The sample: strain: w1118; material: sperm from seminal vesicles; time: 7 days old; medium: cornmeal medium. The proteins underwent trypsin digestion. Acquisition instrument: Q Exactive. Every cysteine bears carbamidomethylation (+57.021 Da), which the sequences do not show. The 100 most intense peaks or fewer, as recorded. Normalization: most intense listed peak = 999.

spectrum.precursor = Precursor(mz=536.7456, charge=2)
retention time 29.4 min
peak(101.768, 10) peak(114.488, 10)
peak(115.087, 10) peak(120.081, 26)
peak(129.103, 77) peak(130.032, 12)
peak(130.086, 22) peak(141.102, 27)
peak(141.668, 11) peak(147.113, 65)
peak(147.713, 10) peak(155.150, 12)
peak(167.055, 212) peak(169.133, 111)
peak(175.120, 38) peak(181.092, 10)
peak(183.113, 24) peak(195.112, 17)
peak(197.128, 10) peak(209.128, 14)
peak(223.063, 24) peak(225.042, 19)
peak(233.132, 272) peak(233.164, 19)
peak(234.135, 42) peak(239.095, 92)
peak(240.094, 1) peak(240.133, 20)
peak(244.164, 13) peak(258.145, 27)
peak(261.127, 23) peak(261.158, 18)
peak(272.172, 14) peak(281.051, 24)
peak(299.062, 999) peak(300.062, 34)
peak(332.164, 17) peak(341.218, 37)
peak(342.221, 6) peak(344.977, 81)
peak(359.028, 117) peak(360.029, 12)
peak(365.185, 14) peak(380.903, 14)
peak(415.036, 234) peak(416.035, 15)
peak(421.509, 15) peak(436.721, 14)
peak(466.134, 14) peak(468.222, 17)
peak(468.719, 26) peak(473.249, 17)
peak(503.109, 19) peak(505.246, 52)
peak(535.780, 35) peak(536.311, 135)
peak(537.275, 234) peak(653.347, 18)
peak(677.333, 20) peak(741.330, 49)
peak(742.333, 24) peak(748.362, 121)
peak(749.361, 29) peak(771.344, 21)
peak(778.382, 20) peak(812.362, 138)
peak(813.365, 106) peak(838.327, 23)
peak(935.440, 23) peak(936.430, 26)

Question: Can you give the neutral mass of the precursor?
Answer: Using (m/z − 1.00728) × 2, the mass is 1071.477 Da.

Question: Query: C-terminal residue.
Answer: It is lysine (K).

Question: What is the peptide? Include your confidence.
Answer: M[Oxidation]IATM[Oxidation]QSMK (95%)

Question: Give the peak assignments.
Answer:
129.103,y1-H2O
130.086,y1-NH3
147.113,y1
197.128,b2-CH4SO
233.132,a2
234.135,a2 iso1
261.127,b2
332.164,b3
365.185,y3
677.333,y6-CH4SO
741.330,y6
742.333,y6 iso1
748.362,y7-CH4SO
749.361,y7-CH4SO iso1
812.362,y7
813.365,y7 iso1

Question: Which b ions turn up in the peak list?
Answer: b2 and b3.